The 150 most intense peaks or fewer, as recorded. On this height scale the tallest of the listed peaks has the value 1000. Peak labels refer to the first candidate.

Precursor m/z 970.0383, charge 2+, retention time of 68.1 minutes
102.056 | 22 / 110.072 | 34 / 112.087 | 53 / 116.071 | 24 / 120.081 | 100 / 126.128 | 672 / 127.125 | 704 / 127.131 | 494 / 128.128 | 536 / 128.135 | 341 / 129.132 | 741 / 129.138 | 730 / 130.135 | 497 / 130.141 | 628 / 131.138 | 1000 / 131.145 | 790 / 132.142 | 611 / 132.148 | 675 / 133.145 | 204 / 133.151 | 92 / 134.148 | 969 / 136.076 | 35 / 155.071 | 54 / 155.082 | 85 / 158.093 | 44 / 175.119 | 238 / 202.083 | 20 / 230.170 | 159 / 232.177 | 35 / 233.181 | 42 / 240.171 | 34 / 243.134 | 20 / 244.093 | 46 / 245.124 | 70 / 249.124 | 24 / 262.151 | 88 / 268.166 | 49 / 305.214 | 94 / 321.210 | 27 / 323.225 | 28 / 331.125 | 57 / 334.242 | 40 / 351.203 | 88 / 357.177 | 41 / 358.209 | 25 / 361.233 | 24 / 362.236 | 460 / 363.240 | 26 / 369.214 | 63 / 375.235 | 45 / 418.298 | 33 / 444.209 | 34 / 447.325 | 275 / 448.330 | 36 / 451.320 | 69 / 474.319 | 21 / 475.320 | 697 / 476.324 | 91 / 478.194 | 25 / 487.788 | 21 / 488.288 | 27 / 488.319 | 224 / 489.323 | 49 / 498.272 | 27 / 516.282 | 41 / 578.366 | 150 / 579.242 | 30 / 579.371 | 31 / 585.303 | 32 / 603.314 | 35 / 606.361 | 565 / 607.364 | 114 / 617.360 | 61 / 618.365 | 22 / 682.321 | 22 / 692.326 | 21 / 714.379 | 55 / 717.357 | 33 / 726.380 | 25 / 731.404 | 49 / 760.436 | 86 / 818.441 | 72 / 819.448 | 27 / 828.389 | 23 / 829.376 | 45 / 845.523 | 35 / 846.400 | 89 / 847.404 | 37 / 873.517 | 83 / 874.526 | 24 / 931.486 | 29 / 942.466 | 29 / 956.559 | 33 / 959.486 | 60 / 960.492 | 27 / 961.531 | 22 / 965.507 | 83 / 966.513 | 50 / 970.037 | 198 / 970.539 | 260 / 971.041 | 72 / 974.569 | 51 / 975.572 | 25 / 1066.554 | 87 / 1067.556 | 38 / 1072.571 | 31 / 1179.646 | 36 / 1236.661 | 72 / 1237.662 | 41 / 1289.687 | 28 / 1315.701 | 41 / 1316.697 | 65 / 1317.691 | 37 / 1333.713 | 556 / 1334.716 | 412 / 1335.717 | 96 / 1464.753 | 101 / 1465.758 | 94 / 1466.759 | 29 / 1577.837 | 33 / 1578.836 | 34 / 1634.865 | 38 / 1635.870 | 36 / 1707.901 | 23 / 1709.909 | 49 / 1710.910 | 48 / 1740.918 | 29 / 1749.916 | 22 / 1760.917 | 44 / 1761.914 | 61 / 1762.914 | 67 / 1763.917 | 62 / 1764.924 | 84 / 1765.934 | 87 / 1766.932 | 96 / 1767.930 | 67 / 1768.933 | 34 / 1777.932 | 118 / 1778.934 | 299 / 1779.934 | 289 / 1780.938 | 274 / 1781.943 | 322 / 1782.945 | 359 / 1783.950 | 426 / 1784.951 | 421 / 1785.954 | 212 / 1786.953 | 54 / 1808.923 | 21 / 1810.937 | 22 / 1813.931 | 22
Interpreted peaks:
| m/z | ion |
|---|---|
| 102.06 | immonium E |
| 112.09 | immonium R-NH3 |
| 120.08 | immonium F |
| 126.13 | reporter ion |
| 127.13 | reporter ion |
| 127.13 | reporter ion |
| 128.13 | reporter ion |
| 128.14 | reporter ion |
| 129.13 | reporter ion |
| 129.14 | reporter ion |
| 130.14 | reporter ion |
| 130.14 | reporter ion |
| 131.14 | reporter ion |
| 131.15 | reporter ion |
| 132.14 | reporter ion |
| 132.15 | reporter ion |
| 133.15 | reporter ion |
| 133.15 | reporter ion |
| 134.15 | reporter ion |
| 155.08 | int(PG) |
| 158.09 | y_1-NH3+ |
| 175.12 | y_1+ |
| 202.08 | int(SN) |
| 243.13 | int(EL) |
| 244.09 | int(NE) |
| 245.12 | y_2-NH3+ |
| 249.12 | int(TF) |
| 262.15 | y_2+ |
| 268.17 | int(PGL) |
| 305.21 | cleaved tag |
| 331.13 | int(SNE) |
| 334.24 | a_1+ |
| 357.18 | int(NEL) |
| 358.21 | y_3-NH3+ |
| 362.24 | b_1+ |
| 363.24 | b_1+ iso1 |
| 369.21 | int(PGLT) |
| 375.24 | y_3+ |
| 444.21 | int(SNEL) |
| 447.33 | a_2+ |
| 448.33 | a_2+ iso1 |
| 475.32 | b_2+ |
| 476.32 | b_2+ iso1 |
| 478.19 | int(FSNE) |
| 488.32 | y_4+ |
| 489.32 | y_4+ iso1 |
| 516.28 | int(PGLTF) |
| 578.37 | a_3+ |
| 579.37 | a_3+ iso1 |
| 603.31 | int(PGLTFS) |
| 606.36 | b_3+ |
| 607.36 | b_3+ iso1 |
| 617.36 | y_5+ |
| 618.37 | y_5+ iso1 |
| 714.38 | y_6-NH3+ |
| 731.40 | y_6+ |
| 760.44 | b_5+ |
| 818.44 | y_7+ |
| 819.45 | y_7+ iso1 |
| 845.52 | a_6+ |
| 873.52 | b_6+ |
| 874.53 | b_6+ iso1 |
| 956.56 | b_7-H2O+ |
| 961.53 | prec-NH3++ |
| 965.51 | y_8+ |
| 966.51 | y_8+ iso1 |
| 970.04 | prec++ |
| 970.54 | prec++ iso1 |
| 971.04 | prec++ iso2 |
| 974.57 | b_7+ |
| 975.57 | b_7+ iso1 |
| 1066.55 | y_9+ |
| 1067.56 | y_9+ iso1 |
| 1179.65 | y_10+ |
| 1236.66 | y_11+ |
| 1237.66 | y_11+ iso1 |
| 1315.70 | y_12-H2O+ |
| 1316.70 | y_12-NH3+ |
| 1317.69 | y_12-NH3+ iso1 |
| 1333.71 | y_12+ |
| 1334.72 | y_12+ iso1 |
| 1335.72 | y_12+ iso2 |
| 1464.75 | y_13+ |
| 1465.76 | y_13+ iso1 |
| 1466.76 | y_13+ iso2 |
| 1577.84 | y_14+ |
| 1578.84 | y_14+ iso1 |
Best hit: (+304.21)-GLMPGLTFSNELISR
Confidence in the match: 0.99
Modifications: a TMTpro tag on the N-terminus
Formula: C80[13C]7H144N20[15N]2O25S
Theoretical neutral mass: 1938.0569 Da
Precursor neutral mass: 1938.062 Da

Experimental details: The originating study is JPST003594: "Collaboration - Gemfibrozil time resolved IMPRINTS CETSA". This one is from Homo sapiens. Experimental condition: strain: PC3; fraction: 18. Protein digestion was performed with trypsin. MS/MS on Q Exactive, fragmentation by HCD.